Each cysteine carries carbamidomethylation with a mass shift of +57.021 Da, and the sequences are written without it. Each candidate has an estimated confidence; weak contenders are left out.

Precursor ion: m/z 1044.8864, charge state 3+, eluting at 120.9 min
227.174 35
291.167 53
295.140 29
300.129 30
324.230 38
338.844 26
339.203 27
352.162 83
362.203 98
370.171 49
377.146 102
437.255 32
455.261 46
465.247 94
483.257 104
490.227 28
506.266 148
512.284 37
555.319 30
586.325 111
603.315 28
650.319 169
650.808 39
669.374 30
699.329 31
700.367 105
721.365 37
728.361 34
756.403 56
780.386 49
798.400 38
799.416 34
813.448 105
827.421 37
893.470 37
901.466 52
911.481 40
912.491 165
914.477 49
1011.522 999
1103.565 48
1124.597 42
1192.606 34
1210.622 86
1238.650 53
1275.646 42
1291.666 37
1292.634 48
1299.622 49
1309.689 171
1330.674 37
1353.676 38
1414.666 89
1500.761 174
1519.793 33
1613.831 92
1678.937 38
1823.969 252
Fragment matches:
1011.522,y11
1823.969,y18
1500.761,y15
1309.689,b14
912.491,y18++
506.266,y11++
586.325,int(PIIFD)
700.367,int(PIIFDN)
483.257,b6
377.146,int(FDN)
362.203,y4
465.247,b6-H2O
1613.831,y16
1210.622,b13
352.162,b5-H2O
756.403,y8
1238.650,y13
291.167,y3
914.477,y10
370.171,b5
780.386,b9-H2O
1292.634,b14-NH3
455.261,a6
1124.597,y12
911.481,b10
798.400,b9
324.230,int(PII)
1353.676,y14
1291.666,b14-H2O
893.470,b10-H2O
827.421,y9
227.174,int(II)
1192.606,b13-H2O
1519.793,b16
699.329,b8
300.129,int(GNQ)
669.374,y7
490.227,int(IFDN)
339.203,int(GPAL)
Rank 1: GSGPALTDVLGNQVPIIFDNLPSASGHIASGK, probability 99%
PTMs: none
Calculated mass: 3131.6251 Da
Precursor mass error: +3.9 ppm
Bond coverage: 19 of 31
Measured neutral mass: 3131.637 Da
Order taken from the database: G1-A5, T7-D8, G11-Q13, P15-I16, G26-I28, S30-K32

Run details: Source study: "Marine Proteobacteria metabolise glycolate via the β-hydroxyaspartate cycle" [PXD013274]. The sample originates from Paracoccus denitrificans PD1222. Protease: trypsin. Instrument for these spectra: Q Exactive.